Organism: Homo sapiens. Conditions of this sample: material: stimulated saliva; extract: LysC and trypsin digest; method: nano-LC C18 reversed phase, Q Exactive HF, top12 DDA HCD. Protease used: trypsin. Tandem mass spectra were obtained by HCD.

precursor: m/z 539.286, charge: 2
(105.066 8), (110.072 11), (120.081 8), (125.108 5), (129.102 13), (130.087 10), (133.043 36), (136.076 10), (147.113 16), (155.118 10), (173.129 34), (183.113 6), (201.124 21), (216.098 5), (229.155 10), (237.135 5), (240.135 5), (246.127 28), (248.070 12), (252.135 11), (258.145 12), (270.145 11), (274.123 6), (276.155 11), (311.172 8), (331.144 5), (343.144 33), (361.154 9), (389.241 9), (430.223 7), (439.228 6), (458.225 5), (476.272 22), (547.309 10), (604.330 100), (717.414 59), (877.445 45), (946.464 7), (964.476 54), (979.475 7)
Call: LSC[+57.0215]LGASLQ[+0.9840]K (very high, 99%)
Molecular formula: C45H80N12O16S
Matched intensity: 84%
Backbone bonds with an ion: 9 of 9
Protein match: Mucin-5B (MUC5B, Q9HC84)
Taxon: Homo sapiens
Neutral mass: 1076.557 Da
Interpreted peaks: {"147.113": "y(1)", "276.155": "y(2)", "389.241": "y(3)", "476.272": "y(4)", "547.309": "y(5)", "604.330": "y(6)", "717.414": "y(7)", "877.445": "y(8)", "439.228": "y(8)++", "964.476": "y(9)", "201.124": "b(2)", "361.154": "b(3)", "129.102": "y(1)-H2O", "130.087": "y(1)-NH3", "258.145": "y(2)-H2O", "430.223": "y(8)-H2O++", "946.464": "y(9)-H2O", "183.113": "b(2)-H2O", "343.144": "b(3)-H2O", "173.129": "a(2)", "216.098": "int GAS", "246.127": "int C[+57.0215]L-CO", "248.070": "int SC[+57.0215]", "274.123": "int C[+57.0215]L", "331.144": "int C[+57.0215]LG", "133.043": "C(cam) immonium"}